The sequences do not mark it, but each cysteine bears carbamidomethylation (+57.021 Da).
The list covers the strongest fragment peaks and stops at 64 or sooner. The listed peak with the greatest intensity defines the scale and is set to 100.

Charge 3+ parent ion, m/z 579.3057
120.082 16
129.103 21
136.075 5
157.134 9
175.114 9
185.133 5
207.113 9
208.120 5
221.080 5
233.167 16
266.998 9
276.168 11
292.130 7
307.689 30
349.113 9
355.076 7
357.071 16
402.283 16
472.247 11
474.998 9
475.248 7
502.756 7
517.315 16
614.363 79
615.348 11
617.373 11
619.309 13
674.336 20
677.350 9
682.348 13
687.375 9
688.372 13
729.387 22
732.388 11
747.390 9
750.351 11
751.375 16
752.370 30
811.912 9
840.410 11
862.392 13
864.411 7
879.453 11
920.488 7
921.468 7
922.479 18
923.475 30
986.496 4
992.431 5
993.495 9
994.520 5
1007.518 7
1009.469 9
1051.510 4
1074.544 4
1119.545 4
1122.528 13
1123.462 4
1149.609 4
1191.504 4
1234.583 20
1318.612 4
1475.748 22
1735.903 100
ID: LFKIDDFQDPDVKR (prob. 0.99)
Chemical formula: C79H122N20O24 | Explained intensity: 51% | Backbone bonds with an ion: 11 of 13 | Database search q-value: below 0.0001 | Stretches of unproven order: V12-R14
Marked peaks: y3+ 402.283, y4+ 517.315, y5+ 614.363, y5++ 307.689, y6+ 729.387, y8++ 502.756, y9+ 1119.545, y10+ 1234.583, y11++ 674.336, y12+ 1475.748, y13++ 811.912, b5+ 617.373, b6+ 732.388, b7+ 879.453, b8+ 1007.518, b9+ 1122.528, y7-NH3+ 840.410, y8-H2O+ 986.496, a2+ 233.167, prec+ 1735.903, immonium F 120.082

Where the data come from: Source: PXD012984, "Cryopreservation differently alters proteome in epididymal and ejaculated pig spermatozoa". This sample is of Sus scrofa domesticus origin. Conditions of this sample: material: spermatozoa. The sample was digested using trypsin. Data were collected on TripleTOF 5600.